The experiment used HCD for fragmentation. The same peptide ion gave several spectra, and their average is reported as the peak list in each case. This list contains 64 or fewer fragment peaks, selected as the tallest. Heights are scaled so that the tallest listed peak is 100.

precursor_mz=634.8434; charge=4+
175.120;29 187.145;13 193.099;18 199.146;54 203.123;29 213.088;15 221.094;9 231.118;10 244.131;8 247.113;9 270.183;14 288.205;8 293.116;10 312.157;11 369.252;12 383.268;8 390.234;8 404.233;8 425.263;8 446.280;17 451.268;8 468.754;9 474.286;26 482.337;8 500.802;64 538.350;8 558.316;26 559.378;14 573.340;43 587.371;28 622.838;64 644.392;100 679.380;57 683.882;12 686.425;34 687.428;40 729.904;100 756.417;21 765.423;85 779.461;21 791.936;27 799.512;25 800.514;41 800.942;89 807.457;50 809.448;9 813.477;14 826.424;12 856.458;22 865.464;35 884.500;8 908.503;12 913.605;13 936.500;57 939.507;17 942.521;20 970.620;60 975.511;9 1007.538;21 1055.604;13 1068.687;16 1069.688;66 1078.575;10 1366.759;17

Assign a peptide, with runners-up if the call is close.
RFGLLGYEAATLEDVGREIGLTR
Confidence in the match: high
Also possible: none close

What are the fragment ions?
- y1, 175.12
- int. GY-CO, 193.10
- int. GY, 221.09
- int. AAT, 244.13
- int. YE, 293.12
- b7(2+), 404.23
- y4, 446.28
- y8(2+), 451.27
- b8(2+), 468.75
- b4, 474.29
- y9(2+), 500.80
- y10(2+), 558.32
- a5, 559.38
- b5, 587.37
- y11(2+), 622.84
- b6, 644.39
- y12(2+), 679.38
- y13(2+), 729.90
- y14-H2O(2+), 756.42
- y14(2+), 765.42
- a7, 779.46
- y15-H2O(2+), 791.94
- y15(2+), 800.94
- b7, 807.46
- y16-H2O(2+), 856.46
- y16(2+), 865.46
- y8-NH3, 884.50
- a8, 908.50
- b8, 936.50
- y18(2+), 975.51
- b9, 1007.54
- b10, 1078.58

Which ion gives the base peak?
The peak at m/z 729.904 is assigned to y13(2+), which represents the last 13 residues (TLEDVGREIGLTR), charge 2+.